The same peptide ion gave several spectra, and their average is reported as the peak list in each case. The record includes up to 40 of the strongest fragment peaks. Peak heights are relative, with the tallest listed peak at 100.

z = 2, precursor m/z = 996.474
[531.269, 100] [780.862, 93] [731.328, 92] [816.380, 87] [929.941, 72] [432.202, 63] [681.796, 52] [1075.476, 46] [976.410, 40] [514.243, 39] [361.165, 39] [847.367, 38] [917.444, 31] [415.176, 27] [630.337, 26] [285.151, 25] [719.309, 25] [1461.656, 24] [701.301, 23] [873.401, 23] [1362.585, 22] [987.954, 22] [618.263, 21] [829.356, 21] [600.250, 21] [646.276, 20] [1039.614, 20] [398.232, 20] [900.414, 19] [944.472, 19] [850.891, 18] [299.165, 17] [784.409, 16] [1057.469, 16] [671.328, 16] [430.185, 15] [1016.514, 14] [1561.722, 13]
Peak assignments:
361.165 → y_3 +NLD
432.202 → y_4 +A
531.269 → y_5 +V
630.337 → y_6 +V
917.444 → y_9 +TDA
1016.514 → y_10 +V
430.185 → b_5
618.263 → b_7 +ST
719.309 → b_8 +T
847.367 → b_9 +Q
976.410 → b_10 +E
1075.476 → b_11 +V
1362.585 → b_14 +TDA
1461.656 → b_15 +V
415.176 → y_4-NH3
514.243 → y_5-NH3
900.414 → y_9-NH3
600.250 → b_7-H2O
701.301 → b_8-H2O
829.356 → b_9-H2O
1057.469 → b_11-H2O
987.954 → prec-NH3++
285.151 → int(VAN)
299.165 → int(ANL)
398.232 → int(VANL)
Sequence: DLGGSSTTQEVTDAVVANLD
Confidence: almost certain
Alternatives: none
Mods: none
Chemical formula: C81H134N22O36
Monoisotopic mass: 1990.9331 Da
Matched intensity: 58%

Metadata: The sample analysed here came from Zea mays. MS/MS fragmentation: CID.